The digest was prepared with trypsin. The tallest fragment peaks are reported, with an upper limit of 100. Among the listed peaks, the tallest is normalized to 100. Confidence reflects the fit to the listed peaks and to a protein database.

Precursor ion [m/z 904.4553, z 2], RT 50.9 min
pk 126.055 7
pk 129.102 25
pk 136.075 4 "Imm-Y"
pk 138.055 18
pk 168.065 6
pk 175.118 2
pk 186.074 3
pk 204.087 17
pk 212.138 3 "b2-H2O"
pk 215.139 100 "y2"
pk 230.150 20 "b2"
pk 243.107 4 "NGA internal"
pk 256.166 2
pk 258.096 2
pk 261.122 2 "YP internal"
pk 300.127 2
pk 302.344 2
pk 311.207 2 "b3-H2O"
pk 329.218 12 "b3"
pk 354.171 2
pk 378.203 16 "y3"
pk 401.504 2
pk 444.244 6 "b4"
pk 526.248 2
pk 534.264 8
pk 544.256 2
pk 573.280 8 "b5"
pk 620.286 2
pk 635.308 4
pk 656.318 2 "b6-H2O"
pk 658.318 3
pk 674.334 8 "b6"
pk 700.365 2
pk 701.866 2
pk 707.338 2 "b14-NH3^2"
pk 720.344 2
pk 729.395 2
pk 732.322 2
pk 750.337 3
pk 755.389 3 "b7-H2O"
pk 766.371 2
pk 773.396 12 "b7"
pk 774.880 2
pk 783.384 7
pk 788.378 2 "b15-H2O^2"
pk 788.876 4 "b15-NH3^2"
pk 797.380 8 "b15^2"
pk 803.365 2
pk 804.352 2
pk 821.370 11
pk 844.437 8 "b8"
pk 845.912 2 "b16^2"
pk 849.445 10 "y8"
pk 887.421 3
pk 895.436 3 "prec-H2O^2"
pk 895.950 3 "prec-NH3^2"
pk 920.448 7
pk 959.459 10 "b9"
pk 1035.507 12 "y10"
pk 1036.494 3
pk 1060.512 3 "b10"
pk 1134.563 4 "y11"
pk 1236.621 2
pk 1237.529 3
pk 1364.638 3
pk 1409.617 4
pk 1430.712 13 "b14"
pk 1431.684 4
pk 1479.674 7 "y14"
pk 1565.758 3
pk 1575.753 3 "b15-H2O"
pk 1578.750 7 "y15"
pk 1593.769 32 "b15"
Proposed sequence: TKVDETVADTKNGAYPV
Posterior probability: 0.99
Other possibilities: none
Mods: none; Calculated monoisotopic mass: 1806.9000 Da; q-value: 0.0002; Measured neutral mass: 1806.896 Da; Stretches of unproven order: T1-K2, K11-A14